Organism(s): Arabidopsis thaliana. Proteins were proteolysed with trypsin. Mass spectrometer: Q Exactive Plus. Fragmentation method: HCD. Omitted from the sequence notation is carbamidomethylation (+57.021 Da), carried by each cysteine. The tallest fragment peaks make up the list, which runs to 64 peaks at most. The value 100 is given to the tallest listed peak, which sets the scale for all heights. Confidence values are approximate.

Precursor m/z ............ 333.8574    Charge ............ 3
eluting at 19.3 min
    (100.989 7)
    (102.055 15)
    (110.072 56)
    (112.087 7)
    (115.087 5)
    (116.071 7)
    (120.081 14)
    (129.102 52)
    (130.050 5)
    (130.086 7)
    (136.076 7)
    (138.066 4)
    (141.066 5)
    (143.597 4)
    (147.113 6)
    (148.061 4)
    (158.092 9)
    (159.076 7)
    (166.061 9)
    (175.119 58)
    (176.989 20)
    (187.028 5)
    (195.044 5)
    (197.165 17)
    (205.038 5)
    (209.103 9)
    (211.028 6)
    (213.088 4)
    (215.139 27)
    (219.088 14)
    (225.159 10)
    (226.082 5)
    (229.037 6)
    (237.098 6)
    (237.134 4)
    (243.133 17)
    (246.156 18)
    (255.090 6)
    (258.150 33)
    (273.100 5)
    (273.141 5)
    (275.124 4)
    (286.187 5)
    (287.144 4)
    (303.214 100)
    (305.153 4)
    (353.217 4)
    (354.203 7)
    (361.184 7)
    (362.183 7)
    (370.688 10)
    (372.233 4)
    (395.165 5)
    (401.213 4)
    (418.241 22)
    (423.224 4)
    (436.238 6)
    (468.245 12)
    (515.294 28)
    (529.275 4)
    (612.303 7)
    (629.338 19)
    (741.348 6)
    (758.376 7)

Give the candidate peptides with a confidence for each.
KLENPDKR
Reliability: confident
Alternative assignments: nothing close

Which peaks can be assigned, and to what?
102.06: E immonium; 112.09: R-NH3 immonium; 143.60: y2-NH3 2+; 158.09: y1-NH3; 175.12: y1; 213.09: internal PD; 215.14: internal LE-CO; 225.16: b2-NH3; 243.13: internal LE; 258.15: y4 2+; 286.19: y2-NH3; 303.21: y2; 353.22: b3-H2O; 354.20: b3-NH3; 370.69: y6-H2O 2+; 401.21: y3-NH3; 418.24: y3; 436.24: y7 2+; 468.25: b4-NH3; 515.29: y4; 629.34: y5; 741.35: y6-NH3; 758.38: y6